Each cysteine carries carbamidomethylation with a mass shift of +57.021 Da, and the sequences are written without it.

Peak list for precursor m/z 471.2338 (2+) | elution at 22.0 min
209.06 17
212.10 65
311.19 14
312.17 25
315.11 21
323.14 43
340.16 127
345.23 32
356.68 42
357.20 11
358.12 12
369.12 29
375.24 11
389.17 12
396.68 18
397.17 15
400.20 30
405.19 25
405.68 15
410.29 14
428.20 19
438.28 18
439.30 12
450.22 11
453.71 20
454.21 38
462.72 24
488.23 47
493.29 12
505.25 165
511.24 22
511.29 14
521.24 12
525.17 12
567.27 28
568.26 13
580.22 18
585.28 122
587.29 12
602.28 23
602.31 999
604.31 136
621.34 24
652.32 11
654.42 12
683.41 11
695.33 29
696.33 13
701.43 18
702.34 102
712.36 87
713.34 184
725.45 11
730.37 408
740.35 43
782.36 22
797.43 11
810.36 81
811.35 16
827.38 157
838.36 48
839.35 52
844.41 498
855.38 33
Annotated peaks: [(602.31, "y5"), (844.41, "y7"), (730.37, "y6"), (713.34, "y6-NH3"), (505.25, "y4"), (827.38, "y7-NH3"), (340.16, "b3"), (585.28, "y5-NH3"), (212.10, "b2"), (488.23, "y4-NH3"), (323.14, "b3-NH3"), (345.23, "y3"), (312.17, "a3"), (462.72, "precursor-NH3(2+)"), (315.11, "PCG internal"), (428.20, "PCGL internal"), (580.22, "b5-NH3")]
Candidates, best first:
- PNQPCGLR (confident, 99%)
Modifications: only the fixed ones
Elemental formula: C38H64N14O12S
Calculated mass: 940.4549 Da
Precursor error: -1.9 ppm
Backbone bonds with an ion: 5 of 7
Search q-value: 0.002
Peptide ends: one end was not made by the enzyme
Order not shown by the fragments: G6-R8

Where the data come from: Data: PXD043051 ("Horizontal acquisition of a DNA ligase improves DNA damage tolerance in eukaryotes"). The sample derives from Adineta vaga. Sample details: material: whole animal soluble protein extract. Digest: trypsin. Analysis was carried out on timsTOF Pro.